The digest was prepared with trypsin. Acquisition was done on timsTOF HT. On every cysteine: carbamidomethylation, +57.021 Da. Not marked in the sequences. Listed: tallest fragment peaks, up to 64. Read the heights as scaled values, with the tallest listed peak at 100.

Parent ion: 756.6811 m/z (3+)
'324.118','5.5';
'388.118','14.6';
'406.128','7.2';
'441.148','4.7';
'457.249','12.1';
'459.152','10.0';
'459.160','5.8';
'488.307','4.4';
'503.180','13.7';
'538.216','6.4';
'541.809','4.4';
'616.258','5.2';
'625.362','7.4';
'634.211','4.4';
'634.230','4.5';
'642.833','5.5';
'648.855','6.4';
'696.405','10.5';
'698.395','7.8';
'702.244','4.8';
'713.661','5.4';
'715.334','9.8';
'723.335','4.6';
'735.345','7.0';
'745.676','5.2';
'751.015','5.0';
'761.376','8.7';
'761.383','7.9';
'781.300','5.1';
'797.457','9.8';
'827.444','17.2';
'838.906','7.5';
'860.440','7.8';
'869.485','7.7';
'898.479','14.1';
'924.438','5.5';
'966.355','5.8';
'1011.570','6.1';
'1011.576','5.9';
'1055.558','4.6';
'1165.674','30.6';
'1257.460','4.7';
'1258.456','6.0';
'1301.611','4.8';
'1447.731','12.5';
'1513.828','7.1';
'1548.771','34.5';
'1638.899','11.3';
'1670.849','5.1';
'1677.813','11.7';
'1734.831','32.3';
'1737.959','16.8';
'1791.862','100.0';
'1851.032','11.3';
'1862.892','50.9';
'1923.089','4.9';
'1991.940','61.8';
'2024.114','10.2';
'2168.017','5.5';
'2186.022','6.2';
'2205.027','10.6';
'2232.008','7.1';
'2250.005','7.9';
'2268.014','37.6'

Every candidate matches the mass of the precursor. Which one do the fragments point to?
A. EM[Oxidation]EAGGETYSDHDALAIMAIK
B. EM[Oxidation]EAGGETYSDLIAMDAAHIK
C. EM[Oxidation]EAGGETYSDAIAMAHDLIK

C: EM[Oxidation]EAGGETYSDAIAMAHDLIK. The number of matched b and y ions is 10 for A, 10 for B and 17 for C.

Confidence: secure
Assigned peaks: [(388.118, "b3-H2O"), (406.128, "b3"), (459.152, "b4-H2O"), (488.307, "y4"), (541.809, "y10++"), (625.362, "y5"), (642.833, "y12++"), (696.405, "y6"), (702.244, "b7-H2O"), (713.661, "y20+++"), (735.345, "prec-CH4SO+++"), (827.444, "y7"), (898.479, "y8"), (966.355, "b9-H2O"), (1011.570, "y9"), (1257.460, "b12"), (1258.456, "b12 M+1"), (1447.731, "y13"), (1548.771, "y14"), (1677.813, "y15"), (1734.831, "y16"), (1791.862, "y17"), (1862.892, "y18"), (1991.940, "y19"), (2268.014, "prec")]